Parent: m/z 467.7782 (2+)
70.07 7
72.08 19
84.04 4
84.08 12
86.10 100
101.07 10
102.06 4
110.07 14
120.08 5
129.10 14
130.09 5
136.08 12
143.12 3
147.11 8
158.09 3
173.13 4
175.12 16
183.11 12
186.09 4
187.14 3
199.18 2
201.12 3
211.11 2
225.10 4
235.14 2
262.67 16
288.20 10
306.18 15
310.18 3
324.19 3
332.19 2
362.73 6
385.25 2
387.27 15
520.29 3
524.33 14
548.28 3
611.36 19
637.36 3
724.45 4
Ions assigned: 175.12 -> y1, 288.20 -> y2, 387.27 -> y3, 524.33 -> y4, 262.67 -> y4++, 611.36 -> y5, 306.18 -> y5++, 724.45 -> y6, 362.73 -> y6++, 211.11 -> b2, 324.19 -> b3, 548.28 -> b5, 158.09 -> y1-NH3, 84.04 -> a1, 183.11 -> a2, 520.29 -> a5, 173.13 -> internal-LS-CO, 201.12 -> internal-LS, 225.10 -> internal-SH, 72.08 -> immonium V, 86.10 -> immonium L/I, 101.07 -> immonium Q, 110.07 -> immonium H
Sequences that fit:
- (pyro)-QVLSHVLR, 99%
PTMs: cyclisation to pyroglutamate on the N-terminus
Calculated monoisotopic mass: 933.5396 Da
Error: +2.4 ppm
Backbone bonds with an ion: 6 of 7
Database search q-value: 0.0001
From protein: cysteine desulfurase (Cthe_1064, A3DEB7)
Protein positions: 332-339
Measured neutral mass: 933.542 Da

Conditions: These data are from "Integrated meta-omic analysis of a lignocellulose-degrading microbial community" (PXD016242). Recorded for this sample: organism: SEM1b microbial consortium (Ruminiclostridium thermocellum, Coprothermobacter proteolyticus, Methanothermobacter thermautotrophicus and others); material: cells from culture; medium: spruce cellulose medium; time: 23 h. Enzyme used for proteolysis: trypsin. Mass spectrometer: Q Exactive. Fragmentation method: HCD.